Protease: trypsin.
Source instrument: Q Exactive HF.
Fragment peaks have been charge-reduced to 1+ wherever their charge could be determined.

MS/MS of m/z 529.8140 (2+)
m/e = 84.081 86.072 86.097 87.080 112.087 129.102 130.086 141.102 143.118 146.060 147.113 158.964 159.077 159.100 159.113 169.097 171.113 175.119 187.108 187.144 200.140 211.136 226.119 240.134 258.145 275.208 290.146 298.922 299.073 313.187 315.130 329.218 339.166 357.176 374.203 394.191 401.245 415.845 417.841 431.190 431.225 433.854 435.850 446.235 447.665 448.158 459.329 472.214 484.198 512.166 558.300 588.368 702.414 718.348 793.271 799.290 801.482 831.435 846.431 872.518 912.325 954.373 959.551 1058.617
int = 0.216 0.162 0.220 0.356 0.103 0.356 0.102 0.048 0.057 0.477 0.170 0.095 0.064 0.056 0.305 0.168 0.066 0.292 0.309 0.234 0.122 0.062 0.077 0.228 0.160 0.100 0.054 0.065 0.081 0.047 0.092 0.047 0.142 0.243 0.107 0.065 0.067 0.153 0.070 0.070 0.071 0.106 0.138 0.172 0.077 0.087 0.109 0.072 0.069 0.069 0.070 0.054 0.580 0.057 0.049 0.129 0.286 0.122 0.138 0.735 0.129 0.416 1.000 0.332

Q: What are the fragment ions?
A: y1 +K at 147.113, y2 +K at 275.208, y4 +AL at 459.329, y5 +E at 588.368, y6 +N at 702.414, y7 +V at 801.482, y7^2+ at 401.245, y8 +A at 872.518, y9 +S at 959.551, b2 +VS at 187.108, b3 +A at 258.145, y1-H2O at 129.102, y1-NH3 at 130.086, b2-H2O at 169.097, b3-H2O at 240.134, a2 at 159.113, parent at 1058.617, internal AV-CO at 143.118, internal SA at 159.077, internal AV at 171.113, internal NEA at 315.130, immonium K-NH3 at 84.081, immonium L/I at 86.097

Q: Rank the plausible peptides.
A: VSAVNEALKK [confident, 99%]

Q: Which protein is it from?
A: Nitrogen regulatory protein P-II (NVIE_013340, A0A060HPU0), residues 13 to 22.